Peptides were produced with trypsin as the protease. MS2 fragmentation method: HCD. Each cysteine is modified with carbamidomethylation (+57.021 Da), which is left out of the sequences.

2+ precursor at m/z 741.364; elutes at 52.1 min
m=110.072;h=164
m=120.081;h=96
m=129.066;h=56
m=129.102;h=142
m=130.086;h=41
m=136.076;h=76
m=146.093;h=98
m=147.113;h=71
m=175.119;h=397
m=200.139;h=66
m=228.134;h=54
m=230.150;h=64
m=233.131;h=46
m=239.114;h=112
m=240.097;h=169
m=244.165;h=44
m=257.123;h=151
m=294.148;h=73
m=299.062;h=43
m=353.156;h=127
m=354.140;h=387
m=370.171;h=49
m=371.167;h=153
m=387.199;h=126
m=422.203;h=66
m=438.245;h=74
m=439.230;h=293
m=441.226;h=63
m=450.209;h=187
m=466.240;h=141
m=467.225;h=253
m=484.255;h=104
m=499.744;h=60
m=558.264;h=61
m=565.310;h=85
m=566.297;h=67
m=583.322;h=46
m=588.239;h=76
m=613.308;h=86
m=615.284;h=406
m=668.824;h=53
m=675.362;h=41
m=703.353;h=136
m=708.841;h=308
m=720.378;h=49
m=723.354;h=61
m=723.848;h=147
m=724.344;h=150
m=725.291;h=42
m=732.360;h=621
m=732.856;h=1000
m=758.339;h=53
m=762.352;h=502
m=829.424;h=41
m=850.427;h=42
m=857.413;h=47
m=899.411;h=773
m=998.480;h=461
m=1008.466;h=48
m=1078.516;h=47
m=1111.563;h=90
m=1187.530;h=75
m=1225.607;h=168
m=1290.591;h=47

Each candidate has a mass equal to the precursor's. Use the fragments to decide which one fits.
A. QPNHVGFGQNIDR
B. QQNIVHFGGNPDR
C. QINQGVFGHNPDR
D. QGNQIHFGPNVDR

B = QQNIVHFGGNPDR.

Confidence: almost certain, 99%
Ion assignments: 110.072 immonium H; 120.081 immonium F; 175.119 y1; 200.139 int. NI-CO; 228.134 int. NI; 239.114 b2-H2O; 240.097 b2-NH3; 257.123 b2; 353.156 b3-H2O; 354.140 b3-NH3; 370.171 y3-NH3; 371.167 b3; 387.199 y3; 441.226 int. VHFG; 450.209 y8^2; 466.240 b4-H2O; 467.225 b4-NH3; 484.255 b4; 499.744 y9^2; 558.264 y5; 565.310 b5-H2O; 566.297 b5-NH3; 583.322 b5; 613.308 y11^2; 615.284 y6; 668.824 y12-NH3^2; 703.353 b6-NH3; 720.378 b6; 732.360 parent-H2O^2; 732.856 parent-NH3^2; 762.352 y7; 850.427 b7-NH3; 899.411 y8; 998.480 y9; 1078.516 b10-NH3; 1111.563 y10; 1225.607 y11; 1290.591 b12-NH3